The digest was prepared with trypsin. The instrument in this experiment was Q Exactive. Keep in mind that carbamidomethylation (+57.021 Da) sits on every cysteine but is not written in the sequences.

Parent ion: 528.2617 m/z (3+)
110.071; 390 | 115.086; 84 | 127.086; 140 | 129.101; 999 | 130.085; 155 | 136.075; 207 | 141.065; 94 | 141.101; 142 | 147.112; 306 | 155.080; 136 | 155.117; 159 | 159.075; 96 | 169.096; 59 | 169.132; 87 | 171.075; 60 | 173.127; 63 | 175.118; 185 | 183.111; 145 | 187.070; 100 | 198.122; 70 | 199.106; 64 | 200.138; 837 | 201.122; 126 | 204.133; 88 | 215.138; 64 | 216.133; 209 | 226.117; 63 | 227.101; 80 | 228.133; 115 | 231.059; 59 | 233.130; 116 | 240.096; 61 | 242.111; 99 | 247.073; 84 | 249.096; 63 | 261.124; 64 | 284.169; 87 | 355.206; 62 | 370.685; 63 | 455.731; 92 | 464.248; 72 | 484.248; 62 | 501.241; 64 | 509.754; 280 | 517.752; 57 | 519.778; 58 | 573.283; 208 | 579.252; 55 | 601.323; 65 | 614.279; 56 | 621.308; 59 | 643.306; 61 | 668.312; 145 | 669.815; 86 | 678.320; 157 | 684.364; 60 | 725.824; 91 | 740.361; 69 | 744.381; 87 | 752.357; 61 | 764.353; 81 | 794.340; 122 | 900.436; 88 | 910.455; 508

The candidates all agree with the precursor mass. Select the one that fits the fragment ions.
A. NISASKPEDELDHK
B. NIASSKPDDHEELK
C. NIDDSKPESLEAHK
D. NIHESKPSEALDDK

Selected: C, NIDDSKPESLEAHK.

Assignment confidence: high
Peak annotations:
110.071 immonium H
129.101 y1-H2O
130.085 y1-NH3
147.112 y1
200.138 a2
228.133 b2
284.169 y2
355.206 y3
455.731 y8 2+
484.248 y4
519.778 y9 2+
678.320 y12 2+
684.364 y6
752.357 b7-H2O
910.455 y8